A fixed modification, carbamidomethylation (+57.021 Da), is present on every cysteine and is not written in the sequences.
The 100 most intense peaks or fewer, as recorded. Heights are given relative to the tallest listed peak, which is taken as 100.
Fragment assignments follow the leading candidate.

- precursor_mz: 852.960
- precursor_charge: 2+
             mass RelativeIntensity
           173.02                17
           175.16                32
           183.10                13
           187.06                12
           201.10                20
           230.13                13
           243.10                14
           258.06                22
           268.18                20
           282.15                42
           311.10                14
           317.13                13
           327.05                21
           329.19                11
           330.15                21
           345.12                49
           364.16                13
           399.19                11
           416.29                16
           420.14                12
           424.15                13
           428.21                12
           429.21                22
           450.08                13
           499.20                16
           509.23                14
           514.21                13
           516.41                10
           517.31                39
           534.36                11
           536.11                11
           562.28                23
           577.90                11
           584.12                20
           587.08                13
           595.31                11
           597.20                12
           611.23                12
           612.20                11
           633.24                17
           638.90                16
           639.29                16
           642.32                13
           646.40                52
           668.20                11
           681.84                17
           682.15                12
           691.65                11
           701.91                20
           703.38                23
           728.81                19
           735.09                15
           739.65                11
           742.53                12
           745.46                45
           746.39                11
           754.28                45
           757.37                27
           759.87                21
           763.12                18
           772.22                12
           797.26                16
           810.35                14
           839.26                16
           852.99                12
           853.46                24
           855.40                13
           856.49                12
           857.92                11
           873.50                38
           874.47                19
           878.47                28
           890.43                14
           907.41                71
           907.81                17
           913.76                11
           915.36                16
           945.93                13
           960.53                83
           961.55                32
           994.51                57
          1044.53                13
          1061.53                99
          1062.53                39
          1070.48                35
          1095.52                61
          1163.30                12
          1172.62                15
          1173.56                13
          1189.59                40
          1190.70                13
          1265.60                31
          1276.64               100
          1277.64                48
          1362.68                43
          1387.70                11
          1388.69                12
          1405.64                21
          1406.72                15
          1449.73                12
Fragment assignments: 175.16 y1; 187.06 b2; 282.15 b3-H2O; 416.29 y3; 429.21 b4; 517.31 y4; 595.31 y10 2+; 638.90 y11 2+; 646.40 y5; 703.38 y12 2+; 745.46 y6; 746.39 y6 13C; 759.87 y13 2+; 873.50 y7; 874.47 y7 13C; 960.53 y8; 961.55 y8 13C; 1044.53 y9-NH3; 1061.53 y9; 1062.53 y9 13C; 1172.62 y10-NH3; 1173.56 y10-NH3 13C; 1189.59 y10; 1190.70 y10 13C; 1276.64 y11; 1277.64 y11 13C; 1387.70 y12-H2O; 1388.69 y12-NH3; 1405.64 y12; 1406.72 y12 13C
First choice: VSLESQTSQVETLKR, 0.99
Bond coverage: 12 of 14
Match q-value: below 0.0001
Order not fixed by the main ion series: V1-S2, L13-K14

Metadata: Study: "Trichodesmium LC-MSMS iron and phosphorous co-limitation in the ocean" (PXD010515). The sample originates from Trichodesmium erythraeum IMS101. Cleavage enzyme: trypsin. Note that the instrument was Orbitrap Fusion. Expect fragment mass errors of up to 0.5 m/z.